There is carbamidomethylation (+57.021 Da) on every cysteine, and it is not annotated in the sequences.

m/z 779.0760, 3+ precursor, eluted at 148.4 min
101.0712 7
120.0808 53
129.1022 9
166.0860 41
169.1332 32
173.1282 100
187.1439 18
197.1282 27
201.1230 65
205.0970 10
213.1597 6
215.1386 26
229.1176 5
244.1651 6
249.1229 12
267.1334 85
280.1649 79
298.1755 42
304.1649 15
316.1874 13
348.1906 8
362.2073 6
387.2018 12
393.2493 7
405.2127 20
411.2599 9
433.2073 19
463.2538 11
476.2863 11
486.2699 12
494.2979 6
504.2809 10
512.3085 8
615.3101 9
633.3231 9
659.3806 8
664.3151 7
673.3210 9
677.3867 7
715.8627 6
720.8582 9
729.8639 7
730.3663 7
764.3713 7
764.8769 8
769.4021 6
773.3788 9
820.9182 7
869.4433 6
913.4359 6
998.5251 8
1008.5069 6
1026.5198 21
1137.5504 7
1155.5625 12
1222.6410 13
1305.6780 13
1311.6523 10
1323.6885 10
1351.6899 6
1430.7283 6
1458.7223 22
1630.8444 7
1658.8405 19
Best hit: TVFGVEPDLTREGGSIPVTLTF
Match confidence: 99%
PTMs: none
Monoisotopic mass: 2334.2107 Da
Backbone bonds with an ion: 10 of 21
Protein: Cytosolic non-specific dipeptidase (CNDP2, Q96KP4)
Protein's organism: Homo sapiens
Specificity: one end was not made by the enzyme
Fragment annotation:
- a2, 173.1282
- y2, 267.1334
- internal SIP-H2O, 280.1649
- b2, 201.1230
- immonium F, 120.0808
- internal SIP, 298.1755
- y1, 166.0860
- internal PV-CO, 169.1332
- internal PV, 197.1282
- internal LT, 215.1386
- b14, 1458.7223
- b4, 405.2127
- internal FGVE, 433.2073
- b16, 1658.8405
- internal LT-CO, 187.1439
- internal VFG, 304.1649
- internal TLT, 316.1874
- b5-H2O, 486.2699
- b4-H2O, 387.2018
- y2-H2O, 249.1229
- y4-H2O, 463.2538
- a5, 476.2863
- b5, 504.2809
- internal FG, 205.0970
- internal IPVT, 411.2599
- b6-H2O, 615.3101
- b6, 633.3231
- b15^2+, 773.3788
- b14-H2O^2+, 720.8582
- internal PVTLT, 512.3085
- b3, 348.1906
- b15-H2O^2+ isotope, 764.8769
- y6-H2O, 659.3806
- y6, 677.3867
- b15-H2O^2+, 764.3713
- a16, 1630.8444
- b14^2+ isotope, 730.3663
- b16-H2O^2+, 820.9182
- b14^2+, 729.8639
- b17-H2O^2+, 869.4433
- y3-H2O, 362.2073
- a14, 1430.7283
- internal VE, 229.1176

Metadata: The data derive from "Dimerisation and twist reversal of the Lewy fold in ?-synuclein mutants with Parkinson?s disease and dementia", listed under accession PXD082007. The sample was prepared from Homo sapiens. Recorded for this sample: material: brain; extract: sarkosyl-insoluble fraction; method: label-free LC-MS/MS, Q Exactive Plus. Cleaved with trypsin. Fragmentation | HCD.